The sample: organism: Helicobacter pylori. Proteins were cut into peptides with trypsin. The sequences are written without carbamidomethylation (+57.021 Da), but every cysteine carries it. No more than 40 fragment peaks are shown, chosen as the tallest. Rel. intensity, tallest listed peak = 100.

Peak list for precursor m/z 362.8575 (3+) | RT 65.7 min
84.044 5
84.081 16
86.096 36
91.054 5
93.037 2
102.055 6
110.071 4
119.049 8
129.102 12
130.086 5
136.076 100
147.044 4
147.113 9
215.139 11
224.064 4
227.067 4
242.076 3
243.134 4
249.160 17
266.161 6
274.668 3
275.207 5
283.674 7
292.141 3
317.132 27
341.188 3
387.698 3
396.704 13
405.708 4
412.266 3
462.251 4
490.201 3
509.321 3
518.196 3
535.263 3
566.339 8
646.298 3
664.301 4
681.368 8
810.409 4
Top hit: YLEDGPHKK (confidence 99%)
Calculated monoisotopic mass: 1085.5506 Da
Precursor error: +0.1 ppm
Intensity explained: 79%
Cleavages seen: 8 of 8
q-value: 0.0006
Residues whose order the peaks leave open: none
Explained peaks: 84.04: imm E-H2O; 84.08: imm K-NH3; 86.10: imm L/I; 102.06: imm E; 110.07: imm H; 129.10: y1-H2O; 130.09: y1-NH3; 136.08: imm Y; 147.11: y1; 215.14: int(LE-CO); 243.13: int(LE); 249.16: a2; 266.16: int(HK); 275.21: y2; 283.67: y5^2; 292.14: int(GPH); 341.19: y6^2; 396.70: y7-H2O^2; 405.71: y7^2; 412.27: y3; 462.25: y8^2; 509.32: y4; 566.34: y5; 681.37: y6; 810.41: y7